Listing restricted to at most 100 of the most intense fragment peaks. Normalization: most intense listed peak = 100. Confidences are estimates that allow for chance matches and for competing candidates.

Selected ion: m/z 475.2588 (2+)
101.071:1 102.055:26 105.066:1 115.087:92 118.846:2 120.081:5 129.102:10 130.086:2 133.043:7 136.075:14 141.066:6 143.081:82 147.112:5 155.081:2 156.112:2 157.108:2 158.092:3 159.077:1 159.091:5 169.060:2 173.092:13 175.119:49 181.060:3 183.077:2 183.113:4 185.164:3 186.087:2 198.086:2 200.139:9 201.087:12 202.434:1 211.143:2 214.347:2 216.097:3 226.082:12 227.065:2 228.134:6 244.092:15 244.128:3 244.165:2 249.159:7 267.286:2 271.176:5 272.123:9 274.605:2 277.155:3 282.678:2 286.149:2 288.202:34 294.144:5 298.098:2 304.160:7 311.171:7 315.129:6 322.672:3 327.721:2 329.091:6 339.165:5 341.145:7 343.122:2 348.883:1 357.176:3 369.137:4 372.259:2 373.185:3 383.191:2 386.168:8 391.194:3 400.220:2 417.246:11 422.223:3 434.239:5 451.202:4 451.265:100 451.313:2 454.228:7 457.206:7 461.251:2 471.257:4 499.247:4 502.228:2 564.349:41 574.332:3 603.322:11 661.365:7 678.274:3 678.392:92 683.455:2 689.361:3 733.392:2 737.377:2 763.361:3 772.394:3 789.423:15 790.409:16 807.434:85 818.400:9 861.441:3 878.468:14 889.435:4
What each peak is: 175.12 y1 +R | 288.20 y2 +I | 451.27 y3 +Y | 564.35 y4 +I | 282.68 y4^2 | 678.39 y5 +N | 807.43 y6 +E | 878.47 y7 +A | 143.08 b2 +AA | 272.12 b3 +E | 386.17 b4 +N | 499.25 b5 +I | 157.11 y1-H2O | 158.09 y1-NH3 | 271.18 y2-NH3 | 434.24 y3-NH3 | 661.37 y5-NH3 | 789.42 y6-H2O | 790.41 y6-NH3 | 861.44 y7-NH3 | 369.14 b4-NH3 | 115.09 a2 | 244.13 a3 | 471.26 a5 | 173.09 int. AE-CO | 183.08 int. AE-H2O | 200.14 int. NI-CO | 201.09 int. AE | 216.10 int. EN-CO | 226.08 int. EN-H2O | 228.13 int. NI | 244.09 int. EN | 249.16 int. IY-CO | 277.16 int. IY | 315.13 int. AEN | 339.17 int. ENI-H2O | 357.18 int. ENI | 391.19 int. NIY | 102.06 immonium E | 136.08 immonium Y
Potential peptides:
1) AAENIYIR | high
Precursor mass error: +0.2 ppm
Intensity explained: 79%
Backbone bonds with an ion: 7 of 7
Observed mass: 948.503 Da
Order not shown by the fragments: none

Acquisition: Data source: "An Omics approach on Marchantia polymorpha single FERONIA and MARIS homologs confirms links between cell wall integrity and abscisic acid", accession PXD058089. The sample under study is from Marchantia polymorpha. Recorded for this sample: run type: fraction series; material: thallus with rhizoids; pooled conditions: Tak-1, Tak-2, Mpfer-1, Mpmri-1; extract: strong cation exchange fractionation; fraction: SCX fraction 6. Protease: trypsin. Which instrument and fragmentation? Q Exactive Plus and HCD.